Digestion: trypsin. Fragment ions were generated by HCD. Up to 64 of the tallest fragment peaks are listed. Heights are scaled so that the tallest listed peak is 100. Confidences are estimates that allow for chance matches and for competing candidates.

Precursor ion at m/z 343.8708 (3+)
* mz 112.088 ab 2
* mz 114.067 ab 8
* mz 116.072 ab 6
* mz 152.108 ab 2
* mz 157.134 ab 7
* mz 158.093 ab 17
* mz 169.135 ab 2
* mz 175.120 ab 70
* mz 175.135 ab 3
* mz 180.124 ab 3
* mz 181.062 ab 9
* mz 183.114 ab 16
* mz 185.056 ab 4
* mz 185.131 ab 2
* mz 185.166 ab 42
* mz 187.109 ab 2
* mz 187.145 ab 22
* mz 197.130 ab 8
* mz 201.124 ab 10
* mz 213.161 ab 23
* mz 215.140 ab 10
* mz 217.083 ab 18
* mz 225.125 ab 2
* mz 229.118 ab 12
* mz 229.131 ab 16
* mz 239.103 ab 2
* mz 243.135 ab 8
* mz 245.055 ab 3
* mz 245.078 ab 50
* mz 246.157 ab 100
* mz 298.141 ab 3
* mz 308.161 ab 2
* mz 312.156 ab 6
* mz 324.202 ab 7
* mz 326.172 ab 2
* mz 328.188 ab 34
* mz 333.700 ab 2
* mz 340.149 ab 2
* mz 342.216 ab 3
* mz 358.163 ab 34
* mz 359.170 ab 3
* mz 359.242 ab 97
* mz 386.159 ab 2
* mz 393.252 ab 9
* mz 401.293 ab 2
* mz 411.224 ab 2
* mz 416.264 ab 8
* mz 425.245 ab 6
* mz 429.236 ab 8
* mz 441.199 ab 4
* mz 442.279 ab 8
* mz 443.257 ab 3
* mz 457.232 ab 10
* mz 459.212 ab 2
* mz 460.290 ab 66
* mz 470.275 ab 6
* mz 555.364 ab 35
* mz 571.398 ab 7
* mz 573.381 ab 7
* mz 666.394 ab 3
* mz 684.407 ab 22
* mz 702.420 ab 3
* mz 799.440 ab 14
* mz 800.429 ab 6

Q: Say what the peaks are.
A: 175.120 is y1 | 246.157 is y2 | 359.242 is y3 | 180.124 is y3++ | 460.290 is y4 | 573.381 is y5 | 702.420 is y6 | 213.161 is b2 | 328.188 is b3 | 457.232 is b4 | 158.093 is y1-NH3 | 229.131 is y2-NH3 | 342.216 is y3-NH3 | 442.279 is y4-H2O | 555.364 is y5-H2O | 684.407 is y6-H2O | 799.440 is y7-H2O | 185.166 is a2 | 429.236 is a4 | 157.134 is internal-LA-CO | 185.131 is internal-LA | 187.145 is internal-LT-CO | 197.130 is internal-LT-H2O | 201.124 is internal-LD-CO | 215.140 is internal-LT | 217.083 is internal-DE-CO | 225.125 is internal-EL-H2O | 229.118 is internal-LD | 243.135 is internal-EL | 245.078 is internal-DE | 340.149 is internal-LDE-H2O | 358.163 is internal-LDE | 459.212 is internal-DELT | 112.088 is Imm-R-NH3

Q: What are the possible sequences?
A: VLDELTLAR
Reliability: almost certain, 99%

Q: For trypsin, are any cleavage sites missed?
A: Zero.

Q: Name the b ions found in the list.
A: b2, b3 and b4.